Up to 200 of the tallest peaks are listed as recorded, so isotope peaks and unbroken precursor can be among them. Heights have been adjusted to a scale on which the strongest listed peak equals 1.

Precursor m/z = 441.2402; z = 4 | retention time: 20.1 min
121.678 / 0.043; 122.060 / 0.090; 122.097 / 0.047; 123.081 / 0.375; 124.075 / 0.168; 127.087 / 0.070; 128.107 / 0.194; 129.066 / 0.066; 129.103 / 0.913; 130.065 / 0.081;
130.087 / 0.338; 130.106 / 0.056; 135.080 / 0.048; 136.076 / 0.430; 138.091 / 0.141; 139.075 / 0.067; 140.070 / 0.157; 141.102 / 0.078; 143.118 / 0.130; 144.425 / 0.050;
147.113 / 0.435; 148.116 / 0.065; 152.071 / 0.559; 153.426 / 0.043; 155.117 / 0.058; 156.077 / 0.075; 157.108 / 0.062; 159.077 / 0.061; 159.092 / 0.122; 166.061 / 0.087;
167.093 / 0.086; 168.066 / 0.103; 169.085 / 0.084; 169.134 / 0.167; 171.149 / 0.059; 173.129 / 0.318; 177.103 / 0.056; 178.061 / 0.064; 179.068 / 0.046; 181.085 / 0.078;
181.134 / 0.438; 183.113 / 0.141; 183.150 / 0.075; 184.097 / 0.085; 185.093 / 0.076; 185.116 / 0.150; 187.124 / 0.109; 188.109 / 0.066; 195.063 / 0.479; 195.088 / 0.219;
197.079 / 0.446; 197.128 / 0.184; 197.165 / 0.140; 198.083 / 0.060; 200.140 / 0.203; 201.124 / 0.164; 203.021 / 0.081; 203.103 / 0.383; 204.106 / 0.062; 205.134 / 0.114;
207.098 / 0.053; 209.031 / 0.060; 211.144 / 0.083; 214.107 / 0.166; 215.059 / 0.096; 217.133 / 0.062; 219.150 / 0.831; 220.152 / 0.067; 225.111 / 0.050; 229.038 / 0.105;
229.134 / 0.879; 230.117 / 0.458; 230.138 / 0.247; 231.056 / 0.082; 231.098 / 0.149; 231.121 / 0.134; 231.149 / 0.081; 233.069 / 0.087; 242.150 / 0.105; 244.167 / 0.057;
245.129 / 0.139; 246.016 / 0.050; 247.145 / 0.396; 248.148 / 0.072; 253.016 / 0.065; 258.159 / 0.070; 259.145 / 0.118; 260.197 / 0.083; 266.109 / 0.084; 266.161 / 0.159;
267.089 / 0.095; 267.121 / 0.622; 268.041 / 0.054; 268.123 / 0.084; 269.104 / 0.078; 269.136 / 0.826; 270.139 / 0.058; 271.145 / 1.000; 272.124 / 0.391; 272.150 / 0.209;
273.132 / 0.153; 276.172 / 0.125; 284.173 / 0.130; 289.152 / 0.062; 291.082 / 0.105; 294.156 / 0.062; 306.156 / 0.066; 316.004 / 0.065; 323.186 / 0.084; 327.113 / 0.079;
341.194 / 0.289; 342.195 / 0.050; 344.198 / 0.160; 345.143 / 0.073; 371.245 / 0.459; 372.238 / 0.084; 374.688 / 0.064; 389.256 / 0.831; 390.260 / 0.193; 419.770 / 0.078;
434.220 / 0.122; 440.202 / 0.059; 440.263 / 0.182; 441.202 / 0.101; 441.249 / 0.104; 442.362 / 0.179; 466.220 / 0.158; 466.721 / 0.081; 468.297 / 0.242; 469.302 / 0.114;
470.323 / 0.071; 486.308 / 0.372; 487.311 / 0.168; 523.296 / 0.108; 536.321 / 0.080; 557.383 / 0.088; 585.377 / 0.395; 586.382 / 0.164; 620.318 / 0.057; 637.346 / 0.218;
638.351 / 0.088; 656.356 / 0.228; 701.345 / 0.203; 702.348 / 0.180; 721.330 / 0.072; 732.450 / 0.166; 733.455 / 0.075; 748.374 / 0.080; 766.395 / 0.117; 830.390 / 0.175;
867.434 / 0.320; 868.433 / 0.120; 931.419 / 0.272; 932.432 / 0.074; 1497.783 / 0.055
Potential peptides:
1) KFIPVFVTENM[Oxidation]VGHK (99%)
Modified residues: oxidation on M11; Molecular formula: C82H128N20O21S; Calculated monoisotopic mass: 1760.9284 Da; Bonds covered: 12 of 14; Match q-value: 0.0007; Observed mass: 1760.932 Da; Residues whose order the peaks leave open: K1-F2, M11-V12
Annotated peaks: 147.113 = y1 +K | 284.173 = y2 +H | 341.194 = y3 +G | 294.156 = y5^2 +M[Oxidation]V | 701.345 = y6 +N | 830.390 = y7 +E | 466.220 = y8^2 +T | 276.172 = b2 +KF | 389.256 = b3 +I | 486.308 = b4 +P | 585.377 = b5 +V | 732.450 = b6 +F | 129.103 = y1-H2O | 130.087 = y1-NH3 | 266.161 = y2-H2O | 323.186 = y3-H2O | 523.296 = y5-CH4SO | 637.346 = y6-CH4SO | 867.434 = y8-CH4SO | 434.220 = y8-CH4SO^2 | 258.159 = b2-H2O | 259.145 = b2-NH3 | 371.245 = b3-H2O | 468.297 = b4-H2O | 557.383 = a5 | 344.198 = internal-PVF | 345.143 = internal-TEN | 130.106 = y1-H2O M+1 | 148.116 = y1 M+1 | 342.195 = y3 M+1 | 390.260 = b3 M+1 | 466.721 = y8^2 M+1 | 469.302 = b4-H2O M+1 | 487.311 = b4 M+1 | 586.382 = b5 M+1 | 638.351 = y6-CH4SO M+1 | 702.348 = y6 M+1 | 733.455 = b6 M+1 | 868.433 = y8-CH4SO M+1

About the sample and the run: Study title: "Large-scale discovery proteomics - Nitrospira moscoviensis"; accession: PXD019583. Sampled organism(s): Nitrospira moscoviensis. Experimental condition: strain: M-1; genome: NZ_CP011801.1; material: cells; medium: NOB mineral salts medium with nitrite; setting: membrane bioreactor, steady state; extract: membrane protein fraction (DDM solubilised). The protease used was trypsin. Instrument used: Q Exactive.